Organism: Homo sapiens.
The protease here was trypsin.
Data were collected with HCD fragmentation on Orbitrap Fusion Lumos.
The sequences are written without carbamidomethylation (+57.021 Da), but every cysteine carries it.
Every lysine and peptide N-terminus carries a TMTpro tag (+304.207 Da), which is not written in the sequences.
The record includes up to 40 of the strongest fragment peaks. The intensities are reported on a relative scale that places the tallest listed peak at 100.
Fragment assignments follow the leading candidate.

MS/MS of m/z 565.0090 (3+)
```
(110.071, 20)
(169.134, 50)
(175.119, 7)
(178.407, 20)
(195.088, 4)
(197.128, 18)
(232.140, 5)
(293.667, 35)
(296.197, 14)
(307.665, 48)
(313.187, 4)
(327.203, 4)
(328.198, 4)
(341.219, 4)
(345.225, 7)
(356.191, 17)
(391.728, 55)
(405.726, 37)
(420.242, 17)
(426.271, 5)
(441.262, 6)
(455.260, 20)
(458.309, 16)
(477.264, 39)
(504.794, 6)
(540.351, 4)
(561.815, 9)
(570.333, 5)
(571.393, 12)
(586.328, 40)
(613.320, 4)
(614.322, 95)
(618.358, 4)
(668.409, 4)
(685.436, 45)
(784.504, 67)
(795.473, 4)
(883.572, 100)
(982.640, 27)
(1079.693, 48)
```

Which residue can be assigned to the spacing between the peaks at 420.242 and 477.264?
Between the peaks lies a gap of 57.022, matching glycine (G), for which the residue mass is 57.021.

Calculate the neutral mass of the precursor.
Applying (m/z − 1.00728) × 3 yields 1692.005 Da.

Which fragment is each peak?
175.119 y1+, 232.140 y2+, 345.225 y3+, 458.309 y4+, 571.393 y5+, 685.436 y6+, 784.504 y7+, 883.572 y8+, 982.640 y9+, 1079.693 y10+, 540.351 y10++, 420.242 b1+, 477.264 b2+, 614.322 b3+, 307.665 b3++, 356.191 b4++, 405.726 b5++, 455.260 b6++, 504.794 b7++, 561.815 b8++, 618.358 b9++, 328.198 y3-NH3+, 668.409 y6-NH3+, 586.328 a3+, 169.134 PV-CO internal, 195.088 GH internal, 197.128 PV internal, 296.197 PVV internal, 313.187 VVN internal, 327.203 VNI internal, 341.219 NIL internal, 426.271 VVNI internal, 110.071 immonium H

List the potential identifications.
DGHPVVVNILIGR
Estimated confidence: confident, 99%
Close rivals: none found

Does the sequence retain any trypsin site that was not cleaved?
Zero.

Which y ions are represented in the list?
y1, y2, y3, y4, y5, y6, y7, y8, y9 and y10.